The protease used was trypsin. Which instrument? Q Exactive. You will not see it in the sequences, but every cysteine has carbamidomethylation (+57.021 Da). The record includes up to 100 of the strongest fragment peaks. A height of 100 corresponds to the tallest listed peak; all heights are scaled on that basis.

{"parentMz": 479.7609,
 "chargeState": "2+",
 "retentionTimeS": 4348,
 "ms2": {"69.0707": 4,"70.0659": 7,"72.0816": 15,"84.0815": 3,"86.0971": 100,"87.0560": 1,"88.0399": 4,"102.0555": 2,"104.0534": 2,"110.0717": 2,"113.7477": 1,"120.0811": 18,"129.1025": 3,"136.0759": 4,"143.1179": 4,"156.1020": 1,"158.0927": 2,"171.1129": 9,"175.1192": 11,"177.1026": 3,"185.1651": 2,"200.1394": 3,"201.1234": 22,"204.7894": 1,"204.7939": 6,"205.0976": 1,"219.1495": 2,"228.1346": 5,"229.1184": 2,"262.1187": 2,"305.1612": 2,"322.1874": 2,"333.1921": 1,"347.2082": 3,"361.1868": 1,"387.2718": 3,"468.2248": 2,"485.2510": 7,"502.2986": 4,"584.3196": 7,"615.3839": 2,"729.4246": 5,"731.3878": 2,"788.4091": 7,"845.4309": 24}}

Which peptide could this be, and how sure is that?
IGGFVYFR
Estimated probability: 0.99
Alternative assignments: -

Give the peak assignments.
{"imm V": 72.08, "imm L/I": 86.10, "imm F": 120.08, "imm Y": 136.08, "a2": 143.12, "y1-NH3": 158.09, "b2": 171.11, "y1": 175.12, "int GF-CO": 177.10, "a3": 200.14, "int GF": 205.10, "b3": 228.13, "int GGF": 262.12, "y2-NH3": 305.16, "y2": 322.19, "int GGFV": 361.19, "y3-NH3": 468.22, "y3": 485.25, "y4": 584.32, "y5": 731.39, "y6": 788.41, "y7": 845.43}

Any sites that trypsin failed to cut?
Missed sites: 0.

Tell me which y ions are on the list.
y1, y2, y3, y4, y5, y6 and y7.

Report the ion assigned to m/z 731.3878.
m/z 731.3878, ion y5, the last 5 residues (FVYFR), charge 1+.